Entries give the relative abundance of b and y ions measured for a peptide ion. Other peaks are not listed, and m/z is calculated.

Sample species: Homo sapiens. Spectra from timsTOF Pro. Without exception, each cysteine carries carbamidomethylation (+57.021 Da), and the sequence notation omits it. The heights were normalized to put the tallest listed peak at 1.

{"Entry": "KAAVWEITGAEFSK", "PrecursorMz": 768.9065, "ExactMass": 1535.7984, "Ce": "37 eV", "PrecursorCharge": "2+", "mz": [234.145,271.176,370.245,381.213,510.256,556.324,581.293,638.314,685.367,739.362,798.451,852.446,899.499,981.489,1027.557,1156.600,1167.568,1266.636,1303.668,1337.674], "ab": [1.00,0.79,0.60,0.49,0.37,0.51,0.29,0.24,0.43,0.60,0.68,0.35,0.37,0.63,0.27,0.30,0.50,0.66,0.12,0.28], "annotation": ["y2","b3","b4","y3","y4","b5","y5","y6","b6","y7","b7","y8","b8","y9","b10","b11","y10","y11","b12","y12"]}

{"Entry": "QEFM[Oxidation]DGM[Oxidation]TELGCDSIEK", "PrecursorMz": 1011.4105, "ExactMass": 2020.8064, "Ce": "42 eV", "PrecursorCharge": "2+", "mz": [276.155,389.239,405.177,476.271,552.212,591.298,667.239,724.261,751.329,808.351,871.296,921.435,972.344,1050.477,1101.386,1151.525,1214.470,1298.560,1355.582,1470.609,1546.549,1617.644], "ab": [0.76,0.42,0.10,0.99,0.96,0.54,0.84,0.42,0.84,1.00,0.35,0.73,0.52,0.58,0.13,0.45,0.73,0.28,0.24,0.21,0.10,0.58], "annotation": ["y2","y3","b3","y4","b4","y5","b5","b6","y6","y7","b7","y8","b8","y9","b9","y10","b10","y11","y12","y13","b13","y14"]}

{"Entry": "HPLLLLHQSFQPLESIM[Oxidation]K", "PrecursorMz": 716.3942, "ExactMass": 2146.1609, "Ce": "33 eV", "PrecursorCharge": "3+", "mz": [235.119,294.148,407.232,412.761,417.225,461.287,476.790,494.264,520.306,574.371,593.840,623.307,657.870,662.334,687.455,706.396,730.864,736.391,762.938,824.514,827.459,833.444,900.490,957.032,961.502,1005.558,1108.571,1186.673,1195.603,1323.661], "ab": [0.39,0.70,0.48,0.72,0.76,0.59,0.52,0.53,0.62,0.33,0.48,0.13,0.71,0.36,0.35,0.54,0.65,0.35,0.71,0.28,0.38,0.62,1.00,0.21,0.42,0.56,0.20,0.39,0.52,0.20], "annotation": ["b2","y2","y3","b7++","y7++","b4","b8++","y4","b9++","b5","b10++","y5","b11++","y11++","b6","b12++","y12++","y6","b13++","b7","b14++","y7","y15++","y16++","y8","y17++","y9","b10","y10","y11"]}

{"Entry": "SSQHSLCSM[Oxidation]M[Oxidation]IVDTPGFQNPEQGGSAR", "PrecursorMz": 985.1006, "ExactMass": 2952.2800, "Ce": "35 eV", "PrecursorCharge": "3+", "mz": [447.231,522.247,575.290,672.818,704.332,723.342,754.813,800.336,801.385,805.336,830.390,915.428,1043.486,1077.483,1181.438,1190.006,1344.629], "ab": [0.15,0.24,0.27,1.00,0.10,0.42,0.19,0.05,0.10,0.17,0.19,0.20,0.15,0.64,0.22,0.24,0.40], "annotation": ["y5","y10++","y6","y13++","y7","y14++","b13++","b7","y8","b14++","y16++","y9","y10","y20++","b10","b21++","y13"]}

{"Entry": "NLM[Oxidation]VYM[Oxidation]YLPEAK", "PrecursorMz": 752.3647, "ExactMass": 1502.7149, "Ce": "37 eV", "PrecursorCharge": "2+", "mz": [218.150,375.170,444.245,474.238,557.329,637.301,720.393,784.337,867.428,1030.491,1060.484,1129.560,1276.595,1389.679], "ab": [0.48,0.44,1.00,0.10,0.95,0.17,0.37,0.10,0.56,0.44,0.59,0.27,0.44,0.21], "annotation": ["y2","b3","y4","b4","y5","b5","y6","b6","y7","y8","b8","y9","y10","y11"]}

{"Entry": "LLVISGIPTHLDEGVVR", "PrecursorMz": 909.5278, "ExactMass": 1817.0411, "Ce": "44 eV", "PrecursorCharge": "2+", "mz": [227.175,274.187,326.244,373.256,430.277,439.328,526.360,559.320,583.381,674.347,696.465,787.431,924.490,1025.537,1122.590,1235.674,1259.736,1292.696,1379.728], "ab": [0.68,0.57,0.55,0.29,0.36,0.45,0.47,0.47,0.55,0.31,0.74,0.37,0.33,0.36,1.00,0.74,0.09,0.30,0.53], "annotation": ["b2","y2","b3","y3","y4","b4","b5","y5","b6","y6","b7","y7","y8","y9","y10","y11","b12","y12","y13"]}

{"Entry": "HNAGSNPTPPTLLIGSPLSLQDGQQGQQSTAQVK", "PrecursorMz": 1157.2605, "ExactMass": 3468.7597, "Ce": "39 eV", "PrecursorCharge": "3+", "mz": [973.449,1029.016,1074.496,1085.559,1198.614,1198.643,1249.167,1297.693,1702.835], "ab": [0.10,0.42,0.43,0.41,1.00,0.37,0.44,0.49,0.59], "annotation": ["b10","y20++","b11","y21++","b24++","y23++","y24++","y25++","y16"]}

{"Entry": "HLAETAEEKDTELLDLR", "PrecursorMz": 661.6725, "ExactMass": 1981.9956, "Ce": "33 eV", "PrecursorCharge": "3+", "mz": [251.150,288.203,322.187,403.230,451.230,516.314,551.809,552.278,562.765,613.288,616.330,623.315,629.398,677.810,680.851,716.370,734.352,752.357,758.441,766.894,831.415,848.407,859.488,866.934,881.400,923.476,974.515,1009.495,1102.610,1124.522,1231.653,1431.733], "ab": [0.44,1.00,0.38,0.38,0.33,0.99,0.55,0.31,0.50,0.52,0.28,0.43,0.43,0.44,0.68,0.44,0.37,0.36,0.73,0.38,0.35,0.52,0.38,0.49,0.46,0.63,0.31,0.17,0.27,0.29,0.28,0.16], "annotation": ["b2","y2","b3","y3","b4","y4","y9++","b5","b10++","b11++","y10++","b6","y5","b12++","y11++","y12++","b13++","b7","y6","y13++","y14++","b15++","y7","y15++","b8","y16++","y8","b9","y9","b10","y10","y12"]}

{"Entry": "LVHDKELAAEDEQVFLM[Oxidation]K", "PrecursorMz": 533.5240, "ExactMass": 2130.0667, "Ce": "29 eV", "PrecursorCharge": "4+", "mz": [294.148,350.219,407.232,418.237,453.756,465.246,489.274,553.796,554.301,593.341,611.309,653.369,675.830,722.383,739.860,781.428,835.467,906.504,977.541,1025.497,1106.584], "ab": [0.15,0.26,0.74,0.35,0.81,0.34,0.29,0.28,1.00,0.42,0.44,0.71,0.47,0.65,0.22,0.19,0.27,0.25,0.17,0.14,0.30], "annotation": ["y2","b3","y3","b7++","b8++","b4","b9++","b10++","y4","b5","b11++","y5","b12++","b6","b13++","y6","b7","b8","b9","y8","b10"]}